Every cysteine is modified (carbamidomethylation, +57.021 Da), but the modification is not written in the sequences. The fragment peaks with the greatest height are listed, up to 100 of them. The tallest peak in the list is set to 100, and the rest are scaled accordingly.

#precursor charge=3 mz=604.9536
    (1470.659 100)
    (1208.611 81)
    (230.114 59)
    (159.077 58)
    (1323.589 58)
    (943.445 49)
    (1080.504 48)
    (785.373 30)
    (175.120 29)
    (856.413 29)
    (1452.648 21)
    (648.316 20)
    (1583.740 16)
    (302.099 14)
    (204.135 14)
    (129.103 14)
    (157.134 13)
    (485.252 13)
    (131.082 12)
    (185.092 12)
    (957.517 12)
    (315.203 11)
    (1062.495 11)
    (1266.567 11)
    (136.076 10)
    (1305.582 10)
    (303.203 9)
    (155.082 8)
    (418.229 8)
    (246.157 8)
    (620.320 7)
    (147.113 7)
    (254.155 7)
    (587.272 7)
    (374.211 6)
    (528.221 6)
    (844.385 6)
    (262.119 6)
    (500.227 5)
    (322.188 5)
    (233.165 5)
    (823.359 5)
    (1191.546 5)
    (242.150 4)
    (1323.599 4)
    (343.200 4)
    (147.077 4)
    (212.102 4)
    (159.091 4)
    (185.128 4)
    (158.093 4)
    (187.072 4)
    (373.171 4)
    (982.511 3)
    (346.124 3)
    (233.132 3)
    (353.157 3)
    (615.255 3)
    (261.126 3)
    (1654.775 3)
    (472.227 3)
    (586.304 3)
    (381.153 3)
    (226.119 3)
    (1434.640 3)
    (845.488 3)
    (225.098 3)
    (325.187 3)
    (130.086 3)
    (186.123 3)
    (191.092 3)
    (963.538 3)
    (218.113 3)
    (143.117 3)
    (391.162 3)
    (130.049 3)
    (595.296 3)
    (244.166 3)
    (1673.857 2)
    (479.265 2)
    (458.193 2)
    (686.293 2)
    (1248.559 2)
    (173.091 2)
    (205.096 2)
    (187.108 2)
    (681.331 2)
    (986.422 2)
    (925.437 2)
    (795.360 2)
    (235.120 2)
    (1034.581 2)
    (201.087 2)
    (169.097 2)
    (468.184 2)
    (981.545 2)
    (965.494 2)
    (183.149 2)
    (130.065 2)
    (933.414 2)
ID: TGAIFGGEHSAHYYFR
Probability correct: 99%
Lower-ranked matches: n/a
Modified residues: none
Error: +0.6 ppm
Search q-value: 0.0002
Source protein: Phosphomannomutase/phosphoglucomutase (algC, A0ABY3Z534)
Taxon: Streptomyces rimosus
Measured neutral mass: 1811.839 Da
Stretches of unproven order: T1-G2, G7-E8
Peaks accounted for:
a2 131.082
imm Y 136.076
internal-AI-CO 157.134
y1-NH3 158.093
b2 159.077
y1 175.120
internal-AI 185.128
internal-GE 187.072
internal-FG 205.096
b3-H2O 212.102
internal-HS 225.098
b3 230.114
internal-GAI 242.150
internal-FGG 262.119
a4 315.203
y2 322.188
b4-H2O 325.187
b4 343.200
internal-GGEH 381.153
internal-FGGE 391.162
y7²⁺ 472.227
y3 485.252
b7-H2O 586.304
y4 648.316
y5 785.373
y6 856.413
y7-H2O 925.437
y7 943.445
y8-H2O 1062.495
y8 1080.504
y9-H2O 1191.546
y10-H2O 1248.559
y10 1266.567
y11-H2O 1305.582
y11 1323.589
y12-H2O 1452.648
y12 1470.659
y13 1583.740
y14 1654.775

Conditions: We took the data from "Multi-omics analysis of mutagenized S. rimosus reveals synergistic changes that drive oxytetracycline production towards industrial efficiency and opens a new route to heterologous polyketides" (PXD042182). Sample: Streptomyces rimosus subsp. rimosus. The sample: material: cells. Digestion was done with trypsin. The experiment used Q Exactive HF as its mass spectrometer. Processing: isotope clusters collapsed and converted to charge 1; other peaks left as measured.